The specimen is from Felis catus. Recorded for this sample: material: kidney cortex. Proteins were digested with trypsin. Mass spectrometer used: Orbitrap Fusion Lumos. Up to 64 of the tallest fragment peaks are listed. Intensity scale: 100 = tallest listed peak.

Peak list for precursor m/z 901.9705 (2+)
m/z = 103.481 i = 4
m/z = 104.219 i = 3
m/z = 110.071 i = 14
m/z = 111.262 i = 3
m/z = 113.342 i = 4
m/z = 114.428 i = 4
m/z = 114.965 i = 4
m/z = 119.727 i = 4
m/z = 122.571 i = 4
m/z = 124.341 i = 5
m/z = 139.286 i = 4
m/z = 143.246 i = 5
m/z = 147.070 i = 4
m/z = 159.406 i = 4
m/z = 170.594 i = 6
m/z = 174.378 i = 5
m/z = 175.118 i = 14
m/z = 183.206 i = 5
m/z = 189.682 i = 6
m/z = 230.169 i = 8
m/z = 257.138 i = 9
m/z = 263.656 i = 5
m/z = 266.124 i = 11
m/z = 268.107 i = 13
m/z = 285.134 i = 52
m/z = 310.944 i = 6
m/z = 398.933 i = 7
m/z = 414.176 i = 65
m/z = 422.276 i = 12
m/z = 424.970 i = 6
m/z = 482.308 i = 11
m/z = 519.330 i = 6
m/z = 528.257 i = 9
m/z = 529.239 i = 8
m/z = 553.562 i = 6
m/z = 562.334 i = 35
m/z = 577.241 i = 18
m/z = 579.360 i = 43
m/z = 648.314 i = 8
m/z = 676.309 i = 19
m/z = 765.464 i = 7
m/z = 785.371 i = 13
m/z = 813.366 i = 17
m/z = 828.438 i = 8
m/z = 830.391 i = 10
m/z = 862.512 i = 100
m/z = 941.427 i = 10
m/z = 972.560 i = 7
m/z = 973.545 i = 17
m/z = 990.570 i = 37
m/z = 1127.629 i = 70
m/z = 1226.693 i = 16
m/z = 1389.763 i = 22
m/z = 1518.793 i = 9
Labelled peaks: 862.512: y8; 1127.629: y10; 414.176: b3; 285.134: b2; 579.360: y5; 990.570: y9; 562.334: y5-NH3; 1389.763: y12; 676.309: b5; 577.241: b4; 973.545: y9-NH3; 813.366: b6; 1226.693: y11; 110.071: immonium H; 175.118: y1; 785.371: a6; 482.308: y4; 266.124: int(HQ); 941.427: b7; 1518.793: y13; 257.138: a2; 528.257: int(YVHQ); 529.239: int(HEYV); 648.314: a5; 828.438: y14²⁺; 765.464: y7; 972.560: y9-H2O
What it could be:
* FHEYVHQPSVPPPLR	99%
PTMs: none; Chemical formula: C85H123N23O21; Calculated mass: 1801.9264 Da; Mass error: +0.0 ppm; Order not fixed by the main ion series: S9-V10, P12-L14